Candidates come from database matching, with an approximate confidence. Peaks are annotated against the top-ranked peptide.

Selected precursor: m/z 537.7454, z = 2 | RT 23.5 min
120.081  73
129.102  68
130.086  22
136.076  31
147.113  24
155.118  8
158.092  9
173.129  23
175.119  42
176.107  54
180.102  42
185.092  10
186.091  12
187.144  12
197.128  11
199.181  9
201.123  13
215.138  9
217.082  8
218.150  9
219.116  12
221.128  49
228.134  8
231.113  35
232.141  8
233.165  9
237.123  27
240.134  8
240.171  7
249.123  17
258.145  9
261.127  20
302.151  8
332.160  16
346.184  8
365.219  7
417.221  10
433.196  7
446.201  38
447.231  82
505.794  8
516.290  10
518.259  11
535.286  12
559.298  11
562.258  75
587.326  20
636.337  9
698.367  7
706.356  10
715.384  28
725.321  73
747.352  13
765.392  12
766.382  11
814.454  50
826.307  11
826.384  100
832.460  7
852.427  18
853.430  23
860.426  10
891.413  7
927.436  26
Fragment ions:
y4+: 447.231
y5+: 562.258
y6+: 725.321
F immonium: 120.081
a2+: 221.128
y1+: 175.119
b2-H2O+: 231.113
Y immonium: 136.076
b2+: 249.123
b3-H2O+: 332.160
y1-NH3+: 158.092
y3+: 346.184
int. DT: 217.082
y2+: 232.141
Peptide candidates:
* FTTYDTNGR - firm
Mods: none; Calculated monoisotopic mass: 1073.4778 Da; Precursor mass error: -1.4 ppm; Share of listed intensity explained: 37%; Bonds covered: 7 of 8; Source protein: Calcium-activated chloride channel regulator 1 (CLCA1, A8K7I4); Position in protein: 662-670

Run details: The sample material stems from Homo sapiens. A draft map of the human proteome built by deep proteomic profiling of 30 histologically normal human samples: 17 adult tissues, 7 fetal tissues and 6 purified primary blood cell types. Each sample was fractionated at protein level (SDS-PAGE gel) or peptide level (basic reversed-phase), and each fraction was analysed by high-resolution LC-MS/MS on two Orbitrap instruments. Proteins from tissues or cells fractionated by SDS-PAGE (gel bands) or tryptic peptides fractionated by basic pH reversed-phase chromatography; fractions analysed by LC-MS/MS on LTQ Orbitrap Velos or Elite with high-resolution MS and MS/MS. The sample: clinical group: histologically normal; time: fetal; material: gut; extract: basic reversed-phase peptide fractionation; method: basic reversed-phase fractionation, LTQ Orbitrap Elite; fraction: 15. The method of fragmentation was HCD.